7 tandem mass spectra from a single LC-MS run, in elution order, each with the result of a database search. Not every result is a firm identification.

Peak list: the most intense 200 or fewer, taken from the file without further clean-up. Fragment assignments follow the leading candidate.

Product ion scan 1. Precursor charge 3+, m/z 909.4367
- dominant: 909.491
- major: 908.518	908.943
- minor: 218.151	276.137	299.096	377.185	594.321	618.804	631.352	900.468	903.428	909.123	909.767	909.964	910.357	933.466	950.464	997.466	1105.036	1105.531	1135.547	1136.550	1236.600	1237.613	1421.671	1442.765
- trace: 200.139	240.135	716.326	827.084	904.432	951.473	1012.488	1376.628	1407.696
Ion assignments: 218.151: y2 +AK, 631.352: y5 +REQ, 950.464: y8 +GFD, 1135.547: y10 +GQ, 1236.600: y11 +T, 618.804: y11 2+, 997.466: y18 2+, 1105.036: y20 2+ +SK, 1376.628: b14, 200.139: y2-H2O, 299.096: b4-H2O, 903.428: precursor-NH3 3+, 951.473: y8 isotope, 1105.531: y20 2+ isotope, 1136.550: y10 isotope, 1237.613: y11 isotope
Rank 1: DGSGSLSKEELESGLTGQGFDREQAK picked at isotope +1
Estimated confidence: probable, 90%
Close rivals: nothing close
Intensity explained: 29%
Organism: Dreissena polymorpha
Measured neutral mass: 2725.288 Da (M+1 peak)

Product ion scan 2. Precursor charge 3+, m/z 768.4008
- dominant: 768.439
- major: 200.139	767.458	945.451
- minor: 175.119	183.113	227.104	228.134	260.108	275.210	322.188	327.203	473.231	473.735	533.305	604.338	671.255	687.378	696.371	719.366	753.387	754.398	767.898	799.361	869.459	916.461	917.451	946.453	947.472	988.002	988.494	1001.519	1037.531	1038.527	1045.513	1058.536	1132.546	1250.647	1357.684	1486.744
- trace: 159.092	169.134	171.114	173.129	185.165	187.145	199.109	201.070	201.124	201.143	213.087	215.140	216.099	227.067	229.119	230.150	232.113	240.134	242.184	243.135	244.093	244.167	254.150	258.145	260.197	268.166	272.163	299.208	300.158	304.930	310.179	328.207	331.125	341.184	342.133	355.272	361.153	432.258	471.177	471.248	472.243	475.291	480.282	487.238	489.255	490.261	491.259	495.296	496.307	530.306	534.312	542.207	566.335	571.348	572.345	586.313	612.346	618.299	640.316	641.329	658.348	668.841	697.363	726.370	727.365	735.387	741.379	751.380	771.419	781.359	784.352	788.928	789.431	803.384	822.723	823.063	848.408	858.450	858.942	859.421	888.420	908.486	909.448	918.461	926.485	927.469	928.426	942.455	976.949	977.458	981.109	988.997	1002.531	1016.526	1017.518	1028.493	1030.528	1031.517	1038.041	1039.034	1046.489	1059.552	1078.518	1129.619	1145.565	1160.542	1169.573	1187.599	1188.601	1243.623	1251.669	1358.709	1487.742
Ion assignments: 275.210: y2 +KK, 475.291: y4 +AE, 604.338: y5 +E, 719.366: y6 +D, 848.408: y7 +E, 945.451: y8 +P, 473.231: y8 2+, 1058.536: y9 +L, 1187.599: y10 +E, 1357.684: y12 +GL, 1486.744: y13 +E, 858.450: y15 2+ +TK, 988.002: y17 2+ +C(cam)V, 1037.531: y18 2+ +V, 228.134: b2 +NL, 327.203: b3 +V, 487.238: b4 +C(cam), 586.313: b5 +V, 1001.519: b9, 1243.623: b11 +LE, 928.426: y8-NH3, 1169.573: y10-H2O, 310.179: b3-NH3, 926.485: b8-H2O, 927.469: b8-NH3, 200.139: a2, 299.208: a3, 171.114: internal GL, 173.129: internal VT-CO, 183.113: internal VT-H2O, 199.109: internal PE-CO, 201.124: internal VT, 215.140: internal LE-CO, 227.104: internal PE, 230.150: internal TK, 232.113: internal VC(cam)-CO, 240.134: internal KE-H2O, 243.135: internal LE, 258.145: internal KE, 260.108: internal VC(cam), 300.158: internal EGL, 342.133: internal PED, 471.177: internal PEDE, 489.255: internal C(cam)VTK, 671.255: internal PEDEAE, 201.143: a2 isotope, 328.207: b3 isotope, 473.735: y8 2+ isotope, 946.453: y8 isotope, 1002.531: b9 isotope, 1038.041: y18 2+ isotope, 1188.601: y10 isotope, 1487.742: y13 isotope
Rank 1: NLVC(cam)VTKEGLELPEDEAEKK picked at isotope +2
Estimated confidence: secure, 99%
Close rivals: nothing close
Intensity explained: 42%
Organism: Dreissena polymorpha
Measured neutral mass: 2302.181 Da (M+2 peak)

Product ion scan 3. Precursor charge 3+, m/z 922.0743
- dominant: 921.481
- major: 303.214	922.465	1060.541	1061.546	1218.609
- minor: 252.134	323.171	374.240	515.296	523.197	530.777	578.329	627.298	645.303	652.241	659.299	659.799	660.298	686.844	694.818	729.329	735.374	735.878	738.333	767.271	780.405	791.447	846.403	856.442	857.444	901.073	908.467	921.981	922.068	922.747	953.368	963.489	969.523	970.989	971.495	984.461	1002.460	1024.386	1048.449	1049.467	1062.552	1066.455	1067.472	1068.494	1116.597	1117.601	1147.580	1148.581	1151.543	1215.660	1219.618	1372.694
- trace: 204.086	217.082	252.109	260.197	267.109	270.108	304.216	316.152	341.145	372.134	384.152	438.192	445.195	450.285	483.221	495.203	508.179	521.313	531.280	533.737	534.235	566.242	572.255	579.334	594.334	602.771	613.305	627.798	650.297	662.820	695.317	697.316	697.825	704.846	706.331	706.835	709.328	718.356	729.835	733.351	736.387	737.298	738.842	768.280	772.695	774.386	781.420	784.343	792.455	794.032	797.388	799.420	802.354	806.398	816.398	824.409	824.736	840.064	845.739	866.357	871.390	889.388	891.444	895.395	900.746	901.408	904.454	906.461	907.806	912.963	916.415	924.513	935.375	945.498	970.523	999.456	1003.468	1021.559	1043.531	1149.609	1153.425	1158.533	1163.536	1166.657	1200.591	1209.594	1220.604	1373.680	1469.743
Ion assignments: 303.214: y2 +KR, 450.285: y3 +F, 780.405: y6 +SQD, 908.467: y7 +Q, 1021.559: y8 +L, 806.398: y13 2+, 999.456: y16 2+ +WAE, 523.197: b4, 652.241: b5 +E, 767.271: b6 +D, 953.368: b7 +W, 1024.386: b8 +A, 1153.425: b9 +E, 891.444: y7-NH3, 1151.543: y9-NH3, 704.846: y11-H2O 2+, 797.388: y13-H2O 2+, 495.203: a4, 900.746: precursor-CH4SO 3+, 916.415: precursor-NH3 3+, 922.068: precursor 3+, 304.216: y2 isotope, 768.280: b6 isotope, 901.073: precursor-CH4SO 3+ isotope, 901.408: precursor-CH4SO 3+ 2nd isotope
Rank 1: C(pyrocam)EIHEDWAEGKEEM(ox)LQSQDFKR
Estimated confidence: outside chance, 35%
Close rivals: nothing close
Measured neutral mass: 2763.201 Da

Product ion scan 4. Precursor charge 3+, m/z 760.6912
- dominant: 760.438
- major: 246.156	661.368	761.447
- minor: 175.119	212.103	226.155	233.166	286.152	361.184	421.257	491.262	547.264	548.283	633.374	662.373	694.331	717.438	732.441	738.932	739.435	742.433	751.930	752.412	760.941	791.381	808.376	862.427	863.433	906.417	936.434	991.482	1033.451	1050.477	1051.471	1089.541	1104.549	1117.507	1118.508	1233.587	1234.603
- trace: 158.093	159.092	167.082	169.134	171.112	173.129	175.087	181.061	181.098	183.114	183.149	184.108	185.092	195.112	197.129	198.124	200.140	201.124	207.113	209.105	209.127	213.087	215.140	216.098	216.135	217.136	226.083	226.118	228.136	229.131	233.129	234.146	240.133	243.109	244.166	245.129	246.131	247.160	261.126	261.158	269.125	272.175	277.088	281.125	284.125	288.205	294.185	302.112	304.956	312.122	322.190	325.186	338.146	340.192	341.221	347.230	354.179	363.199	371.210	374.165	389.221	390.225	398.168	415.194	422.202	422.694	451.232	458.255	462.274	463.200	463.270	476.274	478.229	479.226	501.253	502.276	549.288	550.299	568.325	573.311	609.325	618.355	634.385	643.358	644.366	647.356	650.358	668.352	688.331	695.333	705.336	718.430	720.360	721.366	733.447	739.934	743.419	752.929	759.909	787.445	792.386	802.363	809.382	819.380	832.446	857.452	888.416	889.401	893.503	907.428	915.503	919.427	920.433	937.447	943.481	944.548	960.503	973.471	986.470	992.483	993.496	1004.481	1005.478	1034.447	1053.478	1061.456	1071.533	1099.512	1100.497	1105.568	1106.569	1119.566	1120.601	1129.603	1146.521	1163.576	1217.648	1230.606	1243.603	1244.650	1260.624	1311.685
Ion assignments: 175.119: y1 +R, 246.156: y2 +A, 361.184: y3 +D, 181.098: y3 2+, 547.264: y4 +W, 694.331: y5 +F, 808.376: y6 +N, 936.434: y7 +Q, 1050.477: y8 +N, 226.155: b2 +KP, 389.221: b3 +Y, 195.112: b3 2+, 705.336: b5 +W(ox)N, 819.380: b6 +N, 906.417: b7 +S, 1117.507: b9 +PN, 1053.478: b17 2+, 158.093: y1-NH3, 229.131: y2-NH3, 1033.451: y8-NH3, 209.127: b2-NH3, 371.210: b3-H2O, 791.381: a6, 325.186: internal PNI, 463.200: internal PYW(ox), 159.092: immonium W, 247.160: y2 isotope, 390.225: b3 isotope, 695.333: y5 isotope, 792.386: a6 isotope, 809.382: y6 isotope, 1034.447: y8-NH3 isotope, 1118.508: b9 isotope
Rank 1: KPYW(ox)NNSPNINQNFWDAR
Estimated confidence: favoured, 75%
Close rivals: nothing close
Measured neutral mass: 2279.052 Da

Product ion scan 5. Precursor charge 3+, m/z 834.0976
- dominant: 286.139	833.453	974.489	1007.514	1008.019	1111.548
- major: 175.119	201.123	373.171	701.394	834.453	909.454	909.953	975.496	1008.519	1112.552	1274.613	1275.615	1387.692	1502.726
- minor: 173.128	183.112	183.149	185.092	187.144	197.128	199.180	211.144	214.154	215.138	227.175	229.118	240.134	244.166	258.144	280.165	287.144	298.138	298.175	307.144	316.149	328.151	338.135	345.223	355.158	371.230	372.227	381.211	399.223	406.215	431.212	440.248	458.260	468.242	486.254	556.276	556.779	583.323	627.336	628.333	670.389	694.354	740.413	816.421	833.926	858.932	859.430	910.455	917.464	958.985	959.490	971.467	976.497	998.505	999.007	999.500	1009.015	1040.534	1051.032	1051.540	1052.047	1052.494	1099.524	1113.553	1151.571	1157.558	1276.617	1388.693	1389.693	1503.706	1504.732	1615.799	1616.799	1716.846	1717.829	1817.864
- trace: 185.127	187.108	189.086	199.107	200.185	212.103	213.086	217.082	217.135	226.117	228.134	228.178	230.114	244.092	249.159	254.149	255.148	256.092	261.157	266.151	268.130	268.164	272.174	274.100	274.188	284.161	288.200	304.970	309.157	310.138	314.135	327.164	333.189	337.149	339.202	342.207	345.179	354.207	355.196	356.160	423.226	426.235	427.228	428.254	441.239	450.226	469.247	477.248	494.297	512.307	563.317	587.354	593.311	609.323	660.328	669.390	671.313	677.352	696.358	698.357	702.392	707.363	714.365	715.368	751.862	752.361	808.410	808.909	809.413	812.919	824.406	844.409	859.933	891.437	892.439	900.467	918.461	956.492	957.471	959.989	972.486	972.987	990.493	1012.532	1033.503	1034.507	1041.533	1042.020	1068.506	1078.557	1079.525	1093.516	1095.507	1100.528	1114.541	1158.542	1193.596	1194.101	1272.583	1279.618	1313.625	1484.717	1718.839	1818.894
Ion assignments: 175.119: y1 +R, 274.188: y2 +V, 345.223: y3 +A, 587.354: y5 +LE, 701.394: y6 +N, 816.421: y7 +D, 917.464: y8 +T, 974.489: y9 +G, 1111.548: y10 +H, 556.276: y10 2+, 1274.613: y11 +Y, 1387.692: y12 +L, 694.354: y12 2+, 1502.726: y13 +D, 751.862: y13 2+, 1615.799: y14 +L, 808.410: y14 2+, 1716.846: y15 +T, 858.932: y15 2+, 909.454: y16 2+ +T, 958.985: y17 2+ +V, 1007.514: y18 2+ +P, 1051.032: y19 2+ +S, 1193.596: y22 2+ +GDL, 286.139: b3 +LGD, 399.223: b4 +L, 486.254: b5 +S, 450.226: y8-H2O 2+, 956.492: y9-H2O, 957.471: y9-NH3, 1484.717: y13-H2O, 998.505: y18-H2O 2+, 1042.020: y19-H2O 2+, 268.130: b3-H2O, 381.211: b4-H2O, 468.242: b5-H2O, 258.144: a3, 371.230: a4, 458.260: a5, 173.128: internal LS-CO, 183.112: internal LS-H2O, 185.092: internal SP, 187.144: internal TL-CO, 189.086: internal TD-CO, 197.128: internal PV, 201.123: internal LS, 215.138: internal TL, 217.082: internal TD, 228.134: internal NL, 229.118: internal DL, 266.151: internal SPV-H2O, 280.165: internal LSP-H2O, 284.161: internal SPV, 298.138: internal DLS-H2O, 298.175: internal LSP, 316.149: internal DLS, 373.171: internal GDLS, 431.212: internal TTLD, 512.307: internal PVTTL, 627.336: internal PVTTLD, 287.144: b3 isotope, 469.247: b5-H2O isotope, 556.779: y10 2+ isotope, 702.392: y6 isotope, 752.361: y13 2+ isotope, 808.909: y14 2+ isotope, 809.413: y14 2+ 2nd isotope, 859.430: y15 2+ isotope, 859.933: y15 2+ 2nd isotope, 909.953: y16 2+ isotope, 910.455: y16 2+ 2nd isotope, 918.461: y8 isotope, 959.490: y17 2+ isotope, 959.989: y17 2+ 2nd isotope, 975.496: y9 isotope, 976.497: y9 2nd isotope, 999.007: y18-H2O 2+ isotope, 1008.019: y18 2+ isotope, 1008.519: y18 2+ 2nd isotope, 1009.015: y18 2+ 3rd isotope, 1051.540: y19 2+ isotope, 1052.047: y19 2+ 2nd isotope, 1112.552: y10 isotope, 1113.553: y10 2nd isotope, 1194.101: y22 2+ isotope, 1275.615: y11 isotope, 1276.617: y11 2nd isotope, 1388.693: y12 isotope, 1389.693: y12 2nd isotope, 1616.799: y14 isotope
Rank 1: LGDLSPVTTLDLYHGTDNLEAVR picked at isotope +1
Estimated confidence: secure, 99%
Close rivals: nothing close
Intensity explained: 69%
Measured neutral mass: 2499.271 Da (M+1 peak)

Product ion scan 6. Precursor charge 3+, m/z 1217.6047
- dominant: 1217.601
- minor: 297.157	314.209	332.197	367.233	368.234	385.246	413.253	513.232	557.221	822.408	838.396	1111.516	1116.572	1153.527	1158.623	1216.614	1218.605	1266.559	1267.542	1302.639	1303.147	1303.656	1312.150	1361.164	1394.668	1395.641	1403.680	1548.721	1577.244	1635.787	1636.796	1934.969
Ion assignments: 1266.559: y10, 1394.668: y11 +K, 1635.787: y14 +AAV, 1934.969: y16 +WL, 1302.639: y22 2+, 1403.680: y24 2+ +SN(deam), 314.209: b3 +SIL, 385.246: b4 +A, 367.233: b4-H2O, 332.197: internal LAF, 557.221: internal PNSEE, 1303.147: y22 2+ isotope, 1303.656: y22 2+ 2nd isotope, 1636.796: y14 isotope
Rank 1: SILALAFQSN(deam)PNSEEIWLAAVKLESENNEFER picked at isotope +1
Estimated confidence: probable, 85%
Close rivals: nothing close
Intensity explained: 39%
Organism: Dreissena polymorpha
Measured neutral mass: 3649.792 Da (M+1 peak)

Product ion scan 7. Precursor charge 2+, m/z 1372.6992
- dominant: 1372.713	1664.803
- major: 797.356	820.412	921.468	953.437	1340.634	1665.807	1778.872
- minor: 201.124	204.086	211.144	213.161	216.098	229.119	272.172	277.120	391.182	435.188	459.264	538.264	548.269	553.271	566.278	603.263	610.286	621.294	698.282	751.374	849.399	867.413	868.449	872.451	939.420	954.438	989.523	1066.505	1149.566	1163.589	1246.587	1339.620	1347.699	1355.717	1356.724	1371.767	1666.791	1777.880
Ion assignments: 391.182: y3 +DEK, 698.282: y5 +C(cam)F, 797.356: y6 +V, 953.437: y8 +GV, 1066.505: y9 +L, 1339.620: y11 +SW, 1664.803: y14 +PLD, 1777.880: y15 +L, 566.278: b5, 867.413: b8 +VDS, 435.188: b4-H2O, 548.269: b5-H2O, 849.399: b8-H2O, 201.124: internal LD-CO, 211.144: internal LP, 213.161: internal IV, 229.119: internal LD, 954.438: y8 isotope, 1340.634: y11 isotope, 1665.807: y14 isotope, 1778.872: y15 isotope
Rank 1: TSTYIVDSVLPLDSWLGVVC(cam)FDEK picked at isotope +1
Estimated confidence: probable, 90%
Close rivals: nothing close
Intensity explained: 51%
Organism: Dreissena polymorpha
Measured neutral mass: 2743.384 Da (M+1 peak)

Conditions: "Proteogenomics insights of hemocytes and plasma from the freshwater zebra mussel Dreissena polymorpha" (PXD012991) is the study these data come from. Sample organism: Dreissena polymorpha. Proteogenomic study of zebra mussel hemolymph combining RNA-seq-derived protein databases with shotgun proteomics to discover immune proteins in hemocytes and plasma. Four hemolymph-derived protein samples were analysed. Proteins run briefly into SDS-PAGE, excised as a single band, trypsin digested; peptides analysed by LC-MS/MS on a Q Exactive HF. Proteins were proteolysed with trypsin.